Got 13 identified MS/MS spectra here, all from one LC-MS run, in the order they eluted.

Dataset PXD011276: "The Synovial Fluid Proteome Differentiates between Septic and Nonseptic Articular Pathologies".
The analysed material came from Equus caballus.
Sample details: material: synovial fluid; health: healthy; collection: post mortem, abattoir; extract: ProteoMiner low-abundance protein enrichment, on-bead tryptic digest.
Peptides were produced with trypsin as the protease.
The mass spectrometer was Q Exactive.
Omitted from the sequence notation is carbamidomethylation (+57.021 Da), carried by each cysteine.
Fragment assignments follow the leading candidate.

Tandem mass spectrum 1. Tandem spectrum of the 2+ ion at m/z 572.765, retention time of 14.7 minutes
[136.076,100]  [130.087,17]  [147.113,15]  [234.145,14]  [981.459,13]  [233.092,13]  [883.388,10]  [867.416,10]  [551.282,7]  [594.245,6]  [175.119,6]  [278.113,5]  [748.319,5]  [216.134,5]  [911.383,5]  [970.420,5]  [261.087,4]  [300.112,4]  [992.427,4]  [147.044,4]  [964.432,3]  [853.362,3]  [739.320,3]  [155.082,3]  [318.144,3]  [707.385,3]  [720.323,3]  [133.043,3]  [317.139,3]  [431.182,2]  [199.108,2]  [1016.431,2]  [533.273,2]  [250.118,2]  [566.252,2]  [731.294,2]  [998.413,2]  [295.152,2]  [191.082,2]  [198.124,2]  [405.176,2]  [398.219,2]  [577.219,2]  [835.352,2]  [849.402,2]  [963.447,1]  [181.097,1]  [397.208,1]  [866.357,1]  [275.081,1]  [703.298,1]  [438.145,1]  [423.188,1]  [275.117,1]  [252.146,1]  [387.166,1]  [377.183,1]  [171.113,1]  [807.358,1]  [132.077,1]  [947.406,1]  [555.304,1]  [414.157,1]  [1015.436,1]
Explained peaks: 147.11 -> y1, 234.15 -> y2, 397.21 -> y3, 551.28 -> y5, 707.39 -> y6, 867.42 -> y7, 981.46 -> y8, 278.11 -> b2, 438.15 -> b3, 594.25 -> b4, 748.32 -> b6, 911.38 -> b7, 998.41 -> b8, 130.09 -> y1-NH3, 216.13 -> y2-H2O, 533.27 -> y5-H2O, 849.40 -> y7-H2O, 963.45 -> y8-H2O, 964.43 -> y8-NH3, 261.09 -> b2-NH3, 577.22 -> b4-NH3, 731.29 -> b6-NH3, 250.12 -> a2, 566.25 -> a4, 720.32 -> a6, 883.39 -> a7, 970.42 -> a8, 155.08 -> int. PG, 275.08 -> int. NC, 317.14 -> int. CR, 318.14 -> int. PGY, 405.18 -> int. PGYS, 431.18 -> int. NCR, 133.04 -> immonium C(cam), 136.08 -> immonium Y
Best candidate: YNCRPGYSK 99%
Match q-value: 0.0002
Order taken from the database: P5-G6

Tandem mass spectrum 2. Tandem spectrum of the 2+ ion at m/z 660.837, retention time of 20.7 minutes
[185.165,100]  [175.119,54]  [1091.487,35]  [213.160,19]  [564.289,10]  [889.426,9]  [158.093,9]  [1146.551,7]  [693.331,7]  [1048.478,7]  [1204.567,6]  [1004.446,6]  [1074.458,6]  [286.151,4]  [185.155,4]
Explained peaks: 175.12 -> y1, 564.29 -> y4, 693.33 -> y5, 213.16 -> b2, 1146.55 -> b10, 158.09 -> y1-NH3, 286.15 -> y2-NH3, 889.43 -> y7-NH3, 1004.45 -> y8-NH3, 1091.49 -> y9-NH3, 1204.57 -> y10-NH3, 185.17 -> a2
Best candidate: VISDGRENFQR 90%
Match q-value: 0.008
Order taken from the database: V1-I2, S3-R6, N8-Q10

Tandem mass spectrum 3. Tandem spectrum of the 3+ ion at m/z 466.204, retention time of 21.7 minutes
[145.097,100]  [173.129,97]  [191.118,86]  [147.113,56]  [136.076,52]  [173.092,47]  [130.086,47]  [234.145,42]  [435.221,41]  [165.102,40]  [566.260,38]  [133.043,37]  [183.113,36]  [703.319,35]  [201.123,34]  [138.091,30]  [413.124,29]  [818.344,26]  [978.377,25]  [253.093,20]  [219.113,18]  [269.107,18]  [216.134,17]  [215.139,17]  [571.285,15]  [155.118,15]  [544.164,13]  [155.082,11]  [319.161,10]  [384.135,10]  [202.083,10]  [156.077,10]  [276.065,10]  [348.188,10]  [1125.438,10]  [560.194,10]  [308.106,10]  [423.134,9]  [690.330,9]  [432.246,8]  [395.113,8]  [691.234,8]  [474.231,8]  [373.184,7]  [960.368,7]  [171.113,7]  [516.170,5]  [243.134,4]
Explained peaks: 147.11 -> y1, 234.15 -> y2, 348.19 -> y3, 435.22 -> y4, 566.26 -> y5, 703.32 -> y6, 818.34 -> y7, 978.38 -> y8, 1125.44 -> y9, 201.12 -> b2, 130.09 -> y1-NH3, 216.13 -> y2-H2O, 960.37 -> y8-H2O, 183.11 -> b2-H2O, 173.13 -> a2, 145.10 -> int. TA-CO, 155.08 -> int. TA-H2O, 173.09 -> int. TA, 191.12 -> int. AF-CO, 202.08 -> int. SN, 219.11 -> int. AF, 253.09 -> int. DH, 269.11 -> int. HM, 276.07 -> int. CD, 308.11 -> int. FC, 384.14 -> int. DHM, 413.12 -> int. CDH, 423.13 -> int. FCD, 544.16 -> int. CDHM, 560.19 -> int. FCDH, 133.04 -> immonium C(cam)
Best candidate: VTAFCDHMSNSK 99%
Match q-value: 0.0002
Order taken from the database: V1-T2

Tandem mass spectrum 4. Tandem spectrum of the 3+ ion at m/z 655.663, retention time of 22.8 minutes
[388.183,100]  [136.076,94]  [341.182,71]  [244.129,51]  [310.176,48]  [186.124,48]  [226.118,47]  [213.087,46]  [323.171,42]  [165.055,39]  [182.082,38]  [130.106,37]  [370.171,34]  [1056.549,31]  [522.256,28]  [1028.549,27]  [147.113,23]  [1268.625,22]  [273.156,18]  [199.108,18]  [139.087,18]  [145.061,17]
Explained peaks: 182.08 -> y1, 310.18 -> y2, 522.26 -> y4, 145.06 -> b2, 273.16 -> b3, 388.18 -> b4, 370.17 -> b4-H2O, 186.12 -> int. GK, 213.09 -> int. DP, 244.13 -> int. KD, 341.18 -> int. KDP, 136.08 -> immonium Y
Best candidate: SGKDPNHFRPHGLPDKY 90%
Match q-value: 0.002
Order taken from the database: S1-G2, P5-L13, P14-D15

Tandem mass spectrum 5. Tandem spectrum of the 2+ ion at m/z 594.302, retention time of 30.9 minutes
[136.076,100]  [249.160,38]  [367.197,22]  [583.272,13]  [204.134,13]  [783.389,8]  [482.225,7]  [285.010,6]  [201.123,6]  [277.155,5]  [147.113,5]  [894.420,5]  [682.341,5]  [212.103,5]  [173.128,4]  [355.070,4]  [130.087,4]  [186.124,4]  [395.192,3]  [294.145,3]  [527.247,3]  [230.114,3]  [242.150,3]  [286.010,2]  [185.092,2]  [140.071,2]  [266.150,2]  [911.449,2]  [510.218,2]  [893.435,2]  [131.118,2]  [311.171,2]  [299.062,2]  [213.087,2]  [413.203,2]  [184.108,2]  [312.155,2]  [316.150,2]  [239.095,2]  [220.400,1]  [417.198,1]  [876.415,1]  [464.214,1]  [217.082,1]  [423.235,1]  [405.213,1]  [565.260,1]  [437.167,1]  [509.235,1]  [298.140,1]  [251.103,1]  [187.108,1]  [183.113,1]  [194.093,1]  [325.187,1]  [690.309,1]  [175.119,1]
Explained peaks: 147.11 -> y1, 204.13 -> y2, 367.20 -> y3, 482.23 -> y4, 583.27 -> y5, 682.34 -> y6, 783.39 -> y7, 911.45 -> y8, 277.16 -> b2, 405.21 -> b3, 130.09 -> y1-NH3, 186.12 -> y2-H2O, 187.11 -> y2-NH3, 464.21 -> y4-H2O, 565.26 -> y5-H2O, 893.44 -> y8-H2O, 894.42 -> y8-NH3, 249.16 -> a2, 173.13 -> int. TV-CO, 183.11 -> int. TV-H2O, 201.12 -> int. TV, 212.10 -> int. QT-H2O, 217.08 -> int. TD, 230.11 -> int. QT, 242.15 -> int. LQ, 298.14 -> int. VTD-H2O, 316.15 -> int. VTD, 417.20 -> int. TVTD, 437.17 -> int. TDYG, 136.08 -> immonium Y
Best candidate: YLQTVTDYGK 99%
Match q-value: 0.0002
Order taken from the database: Y1-L2

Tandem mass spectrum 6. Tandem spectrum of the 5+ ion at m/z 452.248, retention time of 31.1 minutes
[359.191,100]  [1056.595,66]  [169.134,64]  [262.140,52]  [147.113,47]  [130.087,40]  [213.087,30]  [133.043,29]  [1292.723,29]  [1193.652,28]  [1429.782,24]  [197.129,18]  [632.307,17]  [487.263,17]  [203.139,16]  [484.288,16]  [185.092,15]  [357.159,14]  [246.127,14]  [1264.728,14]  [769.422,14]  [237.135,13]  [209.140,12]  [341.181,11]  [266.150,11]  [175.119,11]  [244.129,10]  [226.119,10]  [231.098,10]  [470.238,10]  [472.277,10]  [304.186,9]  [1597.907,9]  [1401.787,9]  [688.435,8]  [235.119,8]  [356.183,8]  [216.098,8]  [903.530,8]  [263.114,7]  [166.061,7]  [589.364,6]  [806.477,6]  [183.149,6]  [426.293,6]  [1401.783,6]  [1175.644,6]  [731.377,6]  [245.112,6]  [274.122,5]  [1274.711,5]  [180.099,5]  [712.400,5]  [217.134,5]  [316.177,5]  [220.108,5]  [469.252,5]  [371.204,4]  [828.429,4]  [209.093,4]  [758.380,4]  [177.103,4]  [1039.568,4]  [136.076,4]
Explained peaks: 147.11 -> y1, 262.14 -> y2, 359.19 -> y3, 180.10 -> y3++, 472.28 -> y4, 632.31 -> y5, 731.38 -> y6, 828.43 -> y7, 426.29 -> b3, 175.12 -> b4+++, 1056.60 -> b9, 1193.65 -> b10, 1292.72 -> b11, 1429.78 -> b12, 130.09 -> y1-NH3, 244.13 -> y2-H2O, 245.11 -> y2-NH3, 341.18 -> y3-H2O, 1039.57 -> b9-NH3, 1175.64 -> b10-H2O, 1274.71 -> b11-H2O, 1264.73 -> a11, 1401.79 -> a12, 169.13 -> int. PV-CO, 185.09 -> int. PD-CO, 197.13 -> int. PV, 209.14 -> int. HV-CO, 213.09 -> int. PD, 235.12 -> int. HP, 237.14 -> int. HV, 246.13 -> int. CL-CO, 274.12 -> int. CL, 357.16 -> int. PVC, 133.04 -> immonium C(cam)
Best candidate: LRRPIAFSDHVHPVCLPDK 99%
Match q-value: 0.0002
Order taken from the database: L1-R3, I5-D9

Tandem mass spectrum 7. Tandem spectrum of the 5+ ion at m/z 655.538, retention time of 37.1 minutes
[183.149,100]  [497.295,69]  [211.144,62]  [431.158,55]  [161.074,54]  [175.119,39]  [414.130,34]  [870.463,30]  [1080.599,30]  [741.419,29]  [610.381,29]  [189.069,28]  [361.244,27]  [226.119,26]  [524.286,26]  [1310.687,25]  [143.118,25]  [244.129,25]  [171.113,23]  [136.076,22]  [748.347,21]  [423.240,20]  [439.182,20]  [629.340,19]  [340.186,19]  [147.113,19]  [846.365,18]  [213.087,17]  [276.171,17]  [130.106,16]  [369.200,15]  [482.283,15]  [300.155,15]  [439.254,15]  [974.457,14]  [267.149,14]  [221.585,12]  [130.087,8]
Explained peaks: 147.11 -> y1, 497.30 -> y4, 610.38 -> y5, 741.42 -> y6, 870.46 -> y7, 1080.60 -> y9, 189.07 -> b2, 846.37 -> b8, 974.46 -> b9, 130.09 -> y1-NH3, 161.07 -> a2, 340.19 -> int. PLE, 439.18 -> int. PPED, 439.25 -> int. PIID
Best candidate: GMEDKDGLKPIIDKPPEDSQPLEMLGHRK 90%
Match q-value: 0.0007
Order taken from the database: G1-M2, E3-L8, P10-Q20, P21-L22, G26-R28

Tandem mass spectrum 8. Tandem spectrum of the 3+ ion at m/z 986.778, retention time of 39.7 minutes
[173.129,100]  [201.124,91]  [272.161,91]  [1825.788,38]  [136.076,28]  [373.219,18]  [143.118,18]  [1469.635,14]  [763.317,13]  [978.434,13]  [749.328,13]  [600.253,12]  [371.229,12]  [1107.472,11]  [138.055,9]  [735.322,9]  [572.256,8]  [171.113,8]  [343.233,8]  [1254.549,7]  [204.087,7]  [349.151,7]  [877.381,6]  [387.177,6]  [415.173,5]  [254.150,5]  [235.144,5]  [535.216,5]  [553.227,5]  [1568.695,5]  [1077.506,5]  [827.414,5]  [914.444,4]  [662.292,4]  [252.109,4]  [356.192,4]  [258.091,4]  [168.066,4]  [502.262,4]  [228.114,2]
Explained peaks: 373.22 -> y3, 502.26 -> y4, 662.29 -> y5, 749.33 -> y6, 877.38 -> y7, 978.43 -> y8, 1107.47 -> y9, 1254.55 -> y10, 1469.64 -> y13, 735.32 -> y13++, 1568.70 -> y14, 1825.79 -> y16, 201.12 -> b2, 272.16 -> b3, 371.23 -> b4, 356.19 -> y3-NH3, 254.15 -> b3-H2O, 173.13 -> a2, 343.23 -> a4, 143.12 -> int. AV-CO, 171.11 -> int. AV, 252.11 -> int. GGH, 258.09 -> int. PC, 349.15 -> int. YGQ, 415.17 -> int. YGGH, 136.08 -> immonium Y
Best candidate: SIAVYGQYGGHPCVGSAFETQSCEPTR 99%
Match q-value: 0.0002
Order taken from the database: S1-I2, Y5-H11, P12-C13, G15-A17, P25-R27

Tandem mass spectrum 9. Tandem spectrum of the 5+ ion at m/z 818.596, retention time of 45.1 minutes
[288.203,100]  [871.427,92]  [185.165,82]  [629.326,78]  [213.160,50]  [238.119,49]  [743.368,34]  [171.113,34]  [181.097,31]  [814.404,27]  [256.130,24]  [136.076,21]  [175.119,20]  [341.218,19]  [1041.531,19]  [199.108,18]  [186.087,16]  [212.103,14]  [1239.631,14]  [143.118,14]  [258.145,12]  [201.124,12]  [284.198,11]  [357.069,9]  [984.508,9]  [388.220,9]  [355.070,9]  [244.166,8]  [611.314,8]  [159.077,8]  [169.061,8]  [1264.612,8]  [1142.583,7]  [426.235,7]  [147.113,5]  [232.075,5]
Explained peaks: 175.12 -> y1, 288.20 -> y2, 629.33 -> y5, 743.37 -> y6, 814.40 -> y7, 871.43 -> y8, 984.51 -> y9, 1041.53 -> y10, 1142.58 -> y11, 1239.63 -> y12, 213.16 -> b2, 284.20 -> b3, 611.31 -> y5-H2O, 185.17 -> a2, 143.12 -> int. VA-CO, 159.08 -> int. AS, 171.11 -> int. VA, 181.10 -> int. PT-H2O, 186.09 -> int. AN, 199.11 -> int. PT, 201.12 -> int. IS, 212.10 -> int. NP, 232.08 -> int. AC, 238.12 -> int. PTG-H2O, 256.13 -> int. PTG, 258.15 -> int. KE, 426.24 -> int. PTGIG, 136.08 -> immonium Y
Best candidate: IVACASYKPDKEESSSGSSHAVMDISLPTGIGANPEDLR 90%
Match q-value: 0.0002
Order taken from the database: I1-V2, C4-L27, P35-D37

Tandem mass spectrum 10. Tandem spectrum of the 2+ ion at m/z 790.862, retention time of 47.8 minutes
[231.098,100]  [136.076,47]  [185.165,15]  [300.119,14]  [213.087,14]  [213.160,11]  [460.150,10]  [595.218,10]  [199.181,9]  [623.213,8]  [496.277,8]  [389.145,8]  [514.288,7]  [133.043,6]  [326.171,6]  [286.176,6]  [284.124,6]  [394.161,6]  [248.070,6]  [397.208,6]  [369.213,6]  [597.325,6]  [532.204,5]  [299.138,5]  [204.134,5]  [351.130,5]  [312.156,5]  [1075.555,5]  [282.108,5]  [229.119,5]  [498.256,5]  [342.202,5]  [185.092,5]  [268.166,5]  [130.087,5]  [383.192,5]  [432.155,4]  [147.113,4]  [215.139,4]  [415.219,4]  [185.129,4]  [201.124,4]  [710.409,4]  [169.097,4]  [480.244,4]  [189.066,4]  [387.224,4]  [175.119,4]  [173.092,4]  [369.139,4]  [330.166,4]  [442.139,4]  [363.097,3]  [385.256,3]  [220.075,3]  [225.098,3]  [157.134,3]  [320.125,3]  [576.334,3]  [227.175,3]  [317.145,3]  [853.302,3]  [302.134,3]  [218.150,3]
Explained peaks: 231.10 -> y2, 394.16 -> y3, 853.30 -> y7, 213.16 -> b2, 342.20 -> b3, 514.29 -> b5, 213.09 -> y2-H2O, 623.21 -> y5-H2O, 496.28 -> b5-H2O, 710.41 -> b7-H2O, 185.17 -> a2, 157.13 -> int. AL-CO, 173.09 -> int. TA, 185.13 -> int. AL, 201.12 -> int. VE-CO, 215.14 -> int. LT, 220.08 -> int. SC-CO, 229.12 -> int. VE, 248.07 -> int. SC, 268.17 -> int. TAL-H2O, 282.11 -> int. PDS-H2O, 284.12 -> int. ETA-H2O, 286.18 -> int. TAL, 300.12 -> int. PDS, 302.13 -> int. ETA, 312.16 -> int. VET-H2O, 330.17 -> int. VET, 363.10 -> int. DSC, 387.22 -> int. TALT, 415.22 -> int. ETAL, 460.15 -> int. PDSC, 133.04 -> immonium C(cam), 136.08 -> immonium Y
Best candidate: IVETALTPDSCYPD 90%
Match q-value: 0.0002
Order taken from the database: I1-V2, T4-A5, L6-T7, P8-C11, P13-D14

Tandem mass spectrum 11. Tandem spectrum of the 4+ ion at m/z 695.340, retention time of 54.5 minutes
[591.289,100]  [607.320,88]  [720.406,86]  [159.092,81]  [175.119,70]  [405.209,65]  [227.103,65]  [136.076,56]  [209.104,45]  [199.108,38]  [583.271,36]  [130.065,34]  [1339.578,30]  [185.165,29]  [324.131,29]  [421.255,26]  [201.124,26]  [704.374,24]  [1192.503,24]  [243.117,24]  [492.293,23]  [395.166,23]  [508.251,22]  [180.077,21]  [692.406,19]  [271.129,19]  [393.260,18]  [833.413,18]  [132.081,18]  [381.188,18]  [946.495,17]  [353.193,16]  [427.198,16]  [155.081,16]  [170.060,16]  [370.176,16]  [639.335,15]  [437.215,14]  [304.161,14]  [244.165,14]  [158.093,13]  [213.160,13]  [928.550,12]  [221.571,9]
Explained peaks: 175.12 -> y1, 304.16 -> y2, 405.21 -> y3, 591.29 -> y4, 704.37 -> y5, 833.41 -> y6, 1192.50 -> y9, 1339.58 -> y10, 213.16 -> b2, 421.26 -> b4, 492.29 -> b5, 607.32 -> b6, 720.41 -> b7, 946.50 -> b9, 158.09 -> y1-NH3, 185.17 -> a2, 393.26 -> a4, 692.41 -> a7, 199.11 -> int. PE-CO, 209.10 -> int. AH, 227.10 -> int. PE, 324.13 -> int. HAD, 381.19 -> int. GSVH, 395.17 -> int. AHAD, 437.22 -> int. HADI, 159.09 -> immonium W
Best candidate: VLAHADIPELGSVHFDEDELWTER 99%
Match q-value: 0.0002
Order taken from the database: V1-L2, A3-H4, P8-E9, L10-H14, D16-D18

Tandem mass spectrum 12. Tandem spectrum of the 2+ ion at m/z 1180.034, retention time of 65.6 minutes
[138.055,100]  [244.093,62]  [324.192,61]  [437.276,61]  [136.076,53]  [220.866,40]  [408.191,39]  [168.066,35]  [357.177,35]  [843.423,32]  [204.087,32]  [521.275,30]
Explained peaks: 408.19 -> y3, 521.28 -> y4, 324.19 -> b3, 437.28 -> b4, 843.42 -> b7, 244.09 -> int. DQ, 357.18 -> int. IDQ, 136.08 -> immonium Y
Best candidate: [-17.0265]-QIVIDQYYLDNSCDQLCTK 90%
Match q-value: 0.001
Order taken from the database: Q1-V3, D5-Y7, Y8-Q15, C17-K19

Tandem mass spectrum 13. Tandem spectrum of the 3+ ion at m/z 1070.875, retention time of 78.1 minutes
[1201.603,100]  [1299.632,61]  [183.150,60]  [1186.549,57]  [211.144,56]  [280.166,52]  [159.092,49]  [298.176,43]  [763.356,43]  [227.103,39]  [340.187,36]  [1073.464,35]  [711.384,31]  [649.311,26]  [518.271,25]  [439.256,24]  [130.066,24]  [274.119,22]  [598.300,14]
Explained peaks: 518.27 -> y4, 649.31 -> y5, 763.36 -> y6, 1201.60 -> y10, 1073.46 -> b10, 1186.55 -> b11, 1299.63 -> b12, 183.15 -> int. LP-CO, 211.14 -> int. LP, 227.10 -> int. PE, 274.12 -> int. SW, 280.17 -> int. PLS-H2O, 298.18 -> int. PLS, 340.19 -> int. IPE, 439.26 -> int. PELV, 598.30 -> int. PLSWN, 711.38 -> int. PLSWNI, 159.09 -> immonium W
Best candidate: DSLSSHNQFGILPLSWNIPELVNMGQWK 90%
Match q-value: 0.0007
Order taken from the database: D1-G10, P13-I18, P19-V22, G25-K28